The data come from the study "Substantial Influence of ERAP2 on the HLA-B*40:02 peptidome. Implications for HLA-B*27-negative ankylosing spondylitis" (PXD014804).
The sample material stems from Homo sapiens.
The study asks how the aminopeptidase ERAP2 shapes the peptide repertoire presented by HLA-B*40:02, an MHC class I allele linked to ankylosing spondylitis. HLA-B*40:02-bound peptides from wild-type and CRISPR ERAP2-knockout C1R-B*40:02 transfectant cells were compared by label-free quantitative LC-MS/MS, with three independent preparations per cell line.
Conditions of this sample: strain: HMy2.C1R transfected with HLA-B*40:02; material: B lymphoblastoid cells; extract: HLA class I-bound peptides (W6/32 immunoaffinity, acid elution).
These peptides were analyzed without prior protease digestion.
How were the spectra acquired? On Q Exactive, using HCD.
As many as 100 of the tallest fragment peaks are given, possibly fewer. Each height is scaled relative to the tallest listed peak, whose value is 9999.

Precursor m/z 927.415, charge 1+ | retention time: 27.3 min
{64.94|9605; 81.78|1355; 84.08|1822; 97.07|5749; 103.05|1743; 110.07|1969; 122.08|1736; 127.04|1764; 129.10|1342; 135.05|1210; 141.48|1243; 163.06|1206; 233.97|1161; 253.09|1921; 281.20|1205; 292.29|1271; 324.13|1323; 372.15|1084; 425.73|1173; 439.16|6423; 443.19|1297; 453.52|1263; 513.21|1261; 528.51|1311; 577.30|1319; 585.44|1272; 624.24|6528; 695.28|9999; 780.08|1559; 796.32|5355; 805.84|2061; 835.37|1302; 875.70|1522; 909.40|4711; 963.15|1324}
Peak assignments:
253.09 b2
324.13 b3
439.16 b4
624.24 b6
695.28 b7
796.32 b8
909.40 p-18
372.15 internal-ADGQ
110.07 Imm-H
Top candidate: HDADGQATL (confident, 98%)
Chemical formula: C37H58N12O16
Theoretical neutral mass: 926.4094 Da
Explained intensity: 44%
Cleavages seen: 6 of 8
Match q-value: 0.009
Residues the ladder does not order: H1-D2, G5-Q6